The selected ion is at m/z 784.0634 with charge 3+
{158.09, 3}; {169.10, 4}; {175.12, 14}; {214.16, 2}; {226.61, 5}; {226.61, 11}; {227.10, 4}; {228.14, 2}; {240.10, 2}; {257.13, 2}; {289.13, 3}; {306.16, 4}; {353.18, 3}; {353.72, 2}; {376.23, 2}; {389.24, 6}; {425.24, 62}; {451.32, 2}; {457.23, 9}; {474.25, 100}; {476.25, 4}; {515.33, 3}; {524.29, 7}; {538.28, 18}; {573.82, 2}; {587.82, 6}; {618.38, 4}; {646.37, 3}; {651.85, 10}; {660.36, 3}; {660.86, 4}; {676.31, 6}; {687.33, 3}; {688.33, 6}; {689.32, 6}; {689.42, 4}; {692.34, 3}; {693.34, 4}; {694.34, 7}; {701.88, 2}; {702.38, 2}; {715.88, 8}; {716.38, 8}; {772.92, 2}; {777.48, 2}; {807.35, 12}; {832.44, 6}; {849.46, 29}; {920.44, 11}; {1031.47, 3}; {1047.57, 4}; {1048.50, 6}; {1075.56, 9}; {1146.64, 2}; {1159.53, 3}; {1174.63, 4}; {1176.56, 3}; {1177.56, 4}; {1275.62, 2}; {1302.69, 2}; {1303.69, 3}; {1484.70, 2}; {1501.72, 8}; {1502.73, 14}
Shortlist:
1. [TMTpro]-RAMADPEVQQIMSDPAMR | 0.99
Calculated mass: 2349.1564 Da; Mass error: +5.1 ppm; Intensity explained: 80%; Protein: Stress-induced-phosphoprotein 1 (Stip1, Q60864); Protein positions: 488-505; Neutral mass: 2349.168 Da
Labelled peaks:
{158.09, 3} (y1-NH3+); {169.10, 4} (internal PA); {175.12, 14} (y1+); {214.16, 2} (unassigned); {226.61, 5} (unassigned); {226.61, 11} (unassigned); {227.10, 4} (internal PE); {228.14, 2} (internal VQ); {240.10, 2} (unassigned); {257.13, 2} (internal QQ); {289.13, 3} (y2-NH3+); {306.16, 4} (y2+); {353.18, 3} (unassigned); {353.72, 2} (unassigned); {376.23, 2} (unassigned); {389.24, 6} (unassigned); {425.24, 62} (b5++); {451.32, 2} (unassigned); {457.23, 9} (y4-NH3+); {474.25, 100} (y4+); {476.25, 4} (unassigned); {515.33, 3} (b2-NH3+); {524.29, 7} (unassigned); {538.28, 18} (b7++); {573.82, 2} (unassigned); {587.82, 6} (b8++); {618.38, 4} (unassigned); {646.37, 3} (b3-NH3+); {651.85, 10} (b9++); {660.36, 3} (unassigned); {660.86, 4} (unassigned); {676.31, 6} (y6+); {687.33, 3} (unassigned); {688.33, 6} (unassigned); {689.32, 6} (unassigned); {689.42, 4} (unassigned); {692.34, 3} (unassigned); {693.34, 4} (unassigned); {694.34, 7} (unassigned); {701.88, 2} (unassigned); {702.38, 2} (unassigned); {715.88, 8} (b10++); {716.38, 8} (b10++ M+1); {772.92, 2} (unassigned); {777.48, 2} (unassigned); {807.35, 12} (y7+); {832.44, 6} (b5-NH3+); {849.46, 29} (b5+); {920.44, 11} (y8+); {1031.47, 3} (y9-NH3+); {1047.57, 4} (a7+); {1048.50, 6} (y9+); {1075.56, 9} (b7+); {1146.64, 2} (a8+); {1159.53, 3} (y10-NH3+); {1174.63, 4} (b8+); {1176.56, 3} (y10+); {1177.56, 4} (y10+ M+1); {1275.62, 2} (y11+); {1302.69, 2} (b9+); {1303.69, 3} (b9+ M+1); {1484.70, 2} (y13-NH3+); {1501.72, 8} (y13+); {1502.73, 14} (y13+ M+1)

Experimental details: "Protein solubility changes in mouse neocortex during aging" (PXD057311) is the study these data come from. The sample comes from Mus musculus. Sample conditions: run type: fraction series; material: neocortex; fraction: basic pH fraction 54. The digestion used trypsin. MS2 spectra: HCD, acquired on Orbitrap Exploris 480.